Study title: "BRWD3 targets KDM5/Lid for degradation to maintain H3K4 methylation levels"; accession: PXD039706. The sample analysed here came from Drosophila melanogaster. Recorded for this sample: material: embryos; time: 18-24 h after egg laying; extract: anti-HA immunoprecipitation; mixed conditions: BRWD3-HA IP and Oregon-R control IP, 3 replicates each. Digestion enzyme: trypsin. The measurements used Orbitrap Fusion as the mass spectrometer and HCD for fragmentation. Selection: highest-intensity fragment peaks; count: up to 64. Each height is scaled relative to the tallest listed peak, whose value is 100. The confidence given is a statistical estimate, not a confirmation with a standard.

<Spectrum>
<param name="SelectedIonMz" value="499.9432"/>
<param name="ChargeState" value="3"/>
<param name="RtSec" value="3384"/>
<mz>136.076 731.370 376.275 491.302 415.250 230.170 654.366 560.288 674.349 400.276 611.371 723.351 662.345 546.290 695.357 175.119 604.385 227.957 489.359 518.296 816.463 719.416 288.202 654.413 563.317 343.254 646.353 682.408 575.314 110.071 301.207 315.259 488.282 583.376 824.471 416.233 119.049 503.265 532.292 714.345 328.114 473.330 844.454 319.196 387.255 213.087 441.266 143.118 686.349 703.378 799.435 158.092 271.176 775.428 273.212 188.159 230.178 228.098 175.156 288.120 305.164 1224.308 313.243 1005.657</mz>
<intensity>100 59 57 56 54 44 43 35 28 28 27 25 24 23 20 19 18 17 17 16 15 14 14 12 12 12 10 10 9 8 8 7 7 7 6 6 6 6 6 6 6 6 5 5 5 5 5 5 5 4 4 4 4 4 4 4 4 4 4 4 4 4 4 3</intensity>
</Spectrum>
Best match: [+229.1629]-ANMQGLYDK[+229.1629] 99%
Precursor error: +1.0 ppm; Intensity explained: 55%; Backbone bonds with an ion: 8 of 8; Protein: Rab GDP dissociation inhibitor (Gdi, Q24349); Position in protein: 166-174; Organism: Drosophila melanogaster; Order taken from the database: none
Matched peaks: Imm-Y 136.076; intact tag 230.170; a1 273.212; b1 301.207; y1 376.275; a2 387.255; b2 415.250; y2 491.302; a3 518.296; b3 546.290; a4 646.353; y3 654.366; b4 674.349; a5 703.378; b5-NH3 714.345; b5 731.370; a6 816.463; y5 824.471; b6 844.454